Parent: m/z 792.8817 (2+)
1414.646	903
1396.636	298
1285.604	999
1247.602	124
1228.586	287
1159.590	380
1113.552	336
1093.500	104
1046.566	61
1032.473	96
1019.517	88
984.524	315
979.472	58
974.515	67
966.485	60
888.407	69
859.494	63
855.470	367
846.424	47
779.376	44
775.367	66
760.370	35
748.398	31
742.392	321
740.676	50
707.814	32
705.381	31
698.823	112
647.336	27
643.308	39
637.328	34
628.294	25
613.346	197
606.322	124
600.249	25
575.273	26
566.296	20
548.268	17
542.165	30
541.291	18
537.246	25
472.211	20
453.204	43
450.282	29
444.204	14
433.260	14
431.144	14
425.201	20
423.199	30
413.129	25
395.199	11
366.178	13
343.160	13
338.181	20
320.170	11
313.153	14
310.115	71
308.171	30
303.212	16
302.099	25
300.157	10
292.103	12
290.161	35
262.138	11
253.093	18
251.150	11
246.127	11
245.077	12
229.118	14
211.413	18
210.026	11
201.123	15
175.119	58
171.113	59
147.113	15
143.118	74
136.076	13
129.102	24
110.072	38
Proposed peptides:
  AVEGDEEIEYFKR	confident
Chemical formula: C70H105N17O25
Calculated monoisotopic mass: 1583.7468 Da
Matched intensity: 65%
Bond coverage: 11 of 12
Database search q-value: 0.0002
Precursor neutral mass: 1583.749 Da
Order taken from the database: A1-V2
Identified fragments:
175.12: y1 +R
303.21: y2 +K
450.28: y3 +F
613.35: y4 +Y
742.39: y5 +E
855.47: y6 +I
984.52: y7 +E
1113.55: y8 +E
1228.59: y9 +D
1285.60: y10 +G
643.31: y10++
1414.65: y11 +E
171.11: b2 +AV
300.16: b3 +E
472.21: b5 +GD
433.26: y3-NH3
1396.64: y11-H2O
698.82: y11-H2O++
143.12: a2
201.12: int VE-CO
229.12: int VE
245.08: int DE
302.10: int EGD
431.14: int EGDE
136.08: immonium Y

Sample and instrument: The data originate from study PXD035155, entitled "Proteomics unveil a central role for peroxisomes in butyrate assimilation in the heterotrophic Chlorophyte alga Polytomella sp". The sample originates from Polytomella sp. SAG 198.80. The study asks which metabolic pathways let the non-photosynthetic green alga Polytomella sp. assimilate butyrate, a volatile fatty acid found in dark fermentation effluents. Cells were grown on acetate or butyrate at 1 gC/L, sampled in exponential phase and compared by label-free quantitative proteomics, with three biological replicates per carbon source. Recorded for this sample: strain: SAG 198.80; material: cells; medium: HBP medium with butyrate (1 gC/L); time: exponential growth phase. Digestion enzyme: trypsin. Data acquired on Q Exactive HF.